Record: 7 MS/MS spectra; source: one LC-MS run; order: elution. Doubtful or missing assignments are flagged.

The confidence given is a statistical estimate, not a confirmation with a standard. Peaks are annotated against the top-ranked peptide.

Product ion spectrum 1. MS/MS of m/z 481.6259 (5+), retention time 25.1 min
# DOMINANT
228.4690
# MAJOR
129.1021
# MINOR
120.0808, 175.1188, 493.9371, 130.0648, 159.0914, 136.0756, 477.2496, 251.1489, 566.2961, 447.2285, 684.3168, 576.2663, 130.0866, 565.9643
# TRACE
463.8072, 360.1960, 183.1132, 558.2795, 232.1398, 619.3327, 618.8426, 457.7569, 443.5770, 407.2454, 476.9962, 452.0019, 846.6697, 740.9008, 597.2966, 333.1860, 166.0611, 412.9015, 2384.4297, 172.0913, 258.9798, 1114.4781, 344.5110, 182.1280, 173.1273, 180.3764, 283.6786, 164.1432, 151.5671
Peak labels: 175.1188 y1; 232.1398 y2; 360.1960 y3; 447.2285 y4; 576.2663 y5; 251.1489 b2; 172.0913 y3-NH3²⁺; 159.0914 imm W
Best hit: IHGDKNVQNPEHGESWESQGR
Confidence: 0.90
Intensity explained: 18% | Backbone bonds with an ion: 6 of 20 | Species: Homo sapiens | Neutral mass: 2403.093 Da | Order not fixed by the main ion series: I1-H2, G3-W16

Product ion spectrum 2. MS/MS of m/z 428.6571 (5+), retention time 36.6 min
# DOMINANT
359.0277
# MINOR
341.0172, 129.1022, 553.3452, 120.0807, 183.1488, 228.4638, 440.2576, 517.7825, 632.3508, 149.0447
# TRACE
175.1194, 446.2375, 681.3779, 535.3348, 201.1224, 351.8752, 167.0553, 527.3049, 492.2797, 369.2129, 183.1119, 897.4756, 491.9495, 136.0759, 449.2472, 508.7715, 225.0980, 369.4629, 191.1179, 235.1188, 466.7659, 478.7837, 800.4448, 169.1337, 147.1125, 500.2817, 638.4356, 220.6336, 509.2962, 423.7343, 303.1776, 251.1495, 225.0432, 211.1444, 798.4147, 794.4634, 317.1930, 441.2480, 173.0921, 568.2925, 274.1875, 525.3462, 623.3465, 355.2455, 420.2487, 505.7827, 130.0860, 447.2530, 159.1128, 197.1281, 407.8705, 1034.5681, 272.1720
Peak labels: 175.1194 y1; 272.1720 y2; 440.2576 y4; 220.6336 y4²⁺; 800.4448 y7; 517.7825 y9²⁺; 632.3508 y11²⁺; 491.9495 y13³⁺; 355.2455 b3; 553.3452 b5; 508.7715 y9-H2O²⁺; 623.3465 y11-H2O²⁺; 120.0807 b2-NH3²⁺; 535.3348 b5-H2O; 492.2797 y13³⁺ isotope
Best hit: VRVPTIPITKPHTMKPAPR
Confidence: 0.99
Intensity explained: 23% | Backbone bonds with an ion: 9 of 18 | Species: Homo sapiens | Neutral mass: 2138.249 Da | Order not fixed by the main ion series: V1-V3, P4-T5, P7-I8, T9-K10, P11-H12, T13-K15, P16-A17
Apparently also in the isolation window: KGIHSSSTVLASVEAAR, charge 4, m/z 428.99; its peaks: 317.1930 y3; 446.2375 y4; 798.4147 b8; 897.4756 b9

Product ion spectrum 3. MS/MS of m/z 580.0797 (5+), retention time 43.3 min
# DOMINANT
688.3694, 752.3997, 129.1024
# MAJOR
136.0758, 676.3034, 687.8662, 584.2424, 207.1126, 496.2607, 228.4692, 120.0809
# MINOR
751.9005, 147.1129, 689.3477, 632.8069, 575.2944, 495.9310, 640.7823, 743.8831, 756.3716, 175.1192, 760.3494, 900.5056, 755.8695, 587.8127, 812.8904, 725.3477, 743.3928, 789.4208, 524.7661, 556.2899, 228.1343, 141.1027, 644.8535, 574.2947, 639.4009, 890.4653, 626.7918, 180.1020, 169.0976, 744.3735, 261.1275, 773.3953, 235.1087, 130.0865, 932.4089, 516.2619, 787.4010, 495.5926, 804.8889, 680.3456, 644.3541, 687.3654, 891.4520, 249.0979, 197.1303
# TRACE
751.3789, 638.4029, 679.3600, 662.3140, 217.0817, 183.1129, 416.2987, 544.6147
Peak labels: 147.1129 y1; 416.2987 y3; 789.4208 y6; 890.4653 y7; 496.2607 y8²⁺; 524.7661 y9²⁺; 575.2944 y10²⁺; 632.8069 y11²⁺; 689.3477 y12²⁺; 773.3953 y14²⁺; 584.2424 b10²⁺; 640.7823 b11²⁺; 676.3034 b12²⁺; 760.3494 b14²⁺; 129.1024 y1-H2O; 130.0865 y1-NH3; 516.2619 y9-NH3²⁺; 680.3456 y12-H2O²⁺; 120.0809 imm F
Best hit: KDNGEFSHHDLAPALDTGTTEEDRLK
Confidence: 0.90
Intensity explained: 35% | Backbone bonds with an ion: 12 of 25 | Species: Homo sapiens | Neutral mass: 2895.362 Da | Order not fixed by the main ion series: K1-D10, P13-A14, E21-D23, R24-L25

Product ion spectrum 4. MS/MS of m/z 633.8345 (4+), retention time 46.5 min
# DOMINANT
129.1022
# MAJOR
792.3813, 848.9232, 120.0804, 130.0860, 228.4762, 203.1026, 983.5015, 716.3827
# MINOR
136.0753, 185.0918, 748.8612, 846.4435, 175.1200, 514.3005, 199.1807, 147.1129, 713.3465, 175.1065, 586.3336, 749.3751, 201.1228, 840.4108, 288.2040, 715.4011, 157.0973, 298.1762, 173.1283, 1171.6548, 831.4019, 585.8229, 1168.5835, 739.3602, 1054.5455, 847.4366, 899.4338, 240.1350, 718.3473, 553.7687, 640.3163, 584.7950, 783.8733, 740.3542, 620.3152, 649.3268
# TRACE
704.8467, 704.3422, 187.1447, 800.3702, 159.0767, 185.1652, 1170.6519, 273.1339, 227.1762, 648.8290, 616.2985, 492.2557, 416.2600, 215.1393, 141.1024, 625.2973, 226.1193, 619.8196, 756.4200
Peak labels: 175.1200 y1; 288.2040 y2; 514.3005 y4; 227.1762 b2; 298.1762 b5-H2O²⁺; 199.1807 a2; 120.0804 imm F
Best hit: ILEKEFQQFKDQQNNKPEIR
Confidence: 0.60
Neutral mass: 2531.309 Da

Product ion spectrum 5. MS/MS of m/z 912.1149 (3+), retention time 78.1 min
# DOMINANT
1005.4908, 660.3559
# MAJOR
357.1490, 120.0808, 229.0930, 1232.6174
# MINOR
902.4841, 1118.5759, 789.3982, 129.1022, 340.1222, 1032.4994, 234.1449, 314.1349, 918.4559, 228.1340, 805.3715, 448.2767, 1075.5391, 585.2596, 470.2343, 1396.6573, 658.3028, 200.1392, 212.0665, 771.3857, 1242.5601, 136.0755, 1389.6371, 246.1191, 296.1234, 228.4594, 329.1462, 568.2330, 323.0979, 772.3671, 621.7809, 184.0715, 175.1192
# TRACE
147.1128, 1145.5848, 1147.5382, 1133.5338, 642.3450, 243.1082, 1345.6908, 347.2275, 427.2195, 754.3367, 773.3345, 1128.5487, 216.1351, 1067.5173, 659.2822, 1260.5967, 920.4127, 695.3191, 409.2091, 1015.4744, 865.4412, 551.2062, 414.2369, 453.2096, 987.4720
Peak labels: 147.1128 y1; 234.1449 y2; 347.2275 y3; 448.2767 y4; 660.3559 y6; 789.3982 y7; 902.4841 y8; 1005.4908 y9; 1118.5759 y10; 1232.6174 y11; 1345.6908 y12; 1075.5391 y19²⁺; 229.0930 b2; 357.1490 b3; 470.2343 b4; 585.2596 b5; 1242.5601 b11; 621.7809 b11²⁺; 1389.6371 b12; 695.3191 b12²⁺; 129.1022 y1-H2O; 216.1351 y2-H2O; 642.3450 y6-H2O; 771.3857 y7-H2O; 772.3671 y7-NH3; 987.4720 y9-H2O; 212.0665 b2-NH3; 340.1222 b3-NH3; 453.2096 b4-NH3; 568.2330 b5-NH3; 200.1392 internal-LN-CO; 228.1340 internal-LN; 243.1082 internal-NQ; 296.1234 internal-DPT-H2O; 314.1349 internal-DPT; 414.2369 internal-PTSK; 427.2195 internal-LDPT; 658.3028 internal-PTSKED; 120.0808 imm F
Best hit: NNQLDPTSKEDFLNICIEPDTISK
Confidence: 0.99
Intensity explained: 76% | Backbone bonds with an ion: 16 of 23 | Species: Homo sapiens | Neutral mass: 2733.323 Da | Order not fixed by the main ion series: P6-D11, P19-D20

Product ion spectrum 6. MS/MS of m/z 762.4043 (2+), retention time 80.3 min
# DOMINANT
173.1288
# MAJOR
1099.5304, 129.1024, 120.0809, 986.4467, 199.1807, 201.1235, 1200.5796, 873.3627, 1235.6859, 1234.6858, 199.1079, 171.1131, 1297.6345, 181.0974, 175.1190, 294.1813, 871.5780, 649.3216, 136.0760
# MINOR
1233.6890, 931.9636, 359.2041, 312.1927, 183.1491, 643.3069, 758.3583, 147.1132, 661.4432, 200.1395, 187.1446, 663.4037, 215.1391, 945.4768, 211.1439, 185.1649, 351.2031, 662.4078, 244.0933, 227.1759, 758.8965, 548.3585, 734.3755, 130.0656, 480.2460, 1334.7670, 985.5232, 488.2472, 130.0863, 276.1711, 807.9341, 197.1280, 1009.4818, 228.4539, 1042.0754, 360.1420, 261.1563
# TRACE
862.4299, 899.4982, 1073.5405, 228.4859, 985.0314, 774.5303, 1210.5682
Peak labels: 147.1132 y1; 294.1813 y2; 351.2031 y3; 480.2460 y4; 643.3069 y5; 873.3627 y7; 986.4467 y8; 1099.5304 y9; 1200.5796 y10; 1297.6345 y11; 649.3216 y11²⁺; 227.1759 b2; 129.1024 y1-H2O; 130.0863 y1-NH3; 276.1711 y2-H2O; 199.1807 a2; 312.1927 internal-IPT; 120.0809 imm F; 136.0760 imm Y
Best hit: LIPTLIDDYEGFK
Confidence: 0.99
Intensity explained: 42% | Backbone bonds with an ion: 10 of 12 | Species: Homo sapiens | Neutral mass: 1522.794 Da | Order not fixed by the main ion series: none

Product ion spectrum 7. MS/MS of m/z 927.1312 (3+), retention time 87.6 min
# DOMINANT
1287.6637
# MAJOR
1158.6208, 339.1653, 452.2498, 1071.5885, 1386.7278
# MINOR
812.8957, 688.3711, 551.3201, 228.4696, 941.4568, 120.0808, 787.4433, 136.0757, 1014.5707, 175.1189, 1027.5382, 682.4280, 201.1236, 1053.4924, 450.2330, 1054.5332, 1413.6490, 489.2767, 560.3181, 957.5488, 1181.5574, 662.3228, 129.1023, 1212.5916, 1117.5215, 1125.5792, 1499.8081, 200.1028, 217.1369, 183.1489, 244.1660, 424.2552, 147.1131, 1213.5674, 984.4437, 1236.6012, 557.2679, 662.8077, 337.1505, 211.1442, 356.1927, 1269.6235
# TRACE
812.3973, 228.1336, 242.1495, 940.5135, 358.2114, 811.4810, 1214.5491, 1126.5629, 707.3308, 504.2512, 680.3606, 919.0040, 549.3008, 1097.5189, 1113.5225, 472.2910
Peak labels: 147.1131 y1; 244.1660 y2; 358.2114 y3; 941.4568 y8; 1054.5332 y9; 1125.5792 y10; 984.4437 b9; 1097.5189 b10; 1413.6490 b14; 707.3308 b14²⁺; 129.1023 y1-H2O; 504.2512 y4-NH3; 1236.6012 y11-NH3; 662.8077 b13-H2O²⁺; 120.0808 imm F; 136.0757 imm Y
Best hit: THISSQNSELSSAALQALGFCLYNPK
Confidence: 0.90
Intensity explained: 19% | Backbone bonds with an ion: 9 of 25 | Species: Homo sapiens | Neutral mass: 2778.372 Da | Order not fixed by the main ion series: T1-E9, S11-A14, L15-Q16, G19-Y23

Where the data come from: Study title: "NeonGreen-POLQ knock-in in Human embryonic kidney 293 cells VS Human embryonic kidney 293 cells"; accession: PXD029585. The analysed material came from Homo sapiens. Nuclear extracts (5 mg) immunoprecipitated with mNeonGreen-Trap magnetic agarose beads, on-bead trypsin/LysC digestion, C18 StageTip desalting; label-free nanoLC-MS/MS on Orbitrap Exploris 480. Sample conditions: strain: HEK-293T; material: nuclear extract; extract: mNeonGreen-Trap immunoprecipitation. The protease used was trypsin. These are HCD spectra acquired on Orbitrap Exploris 480.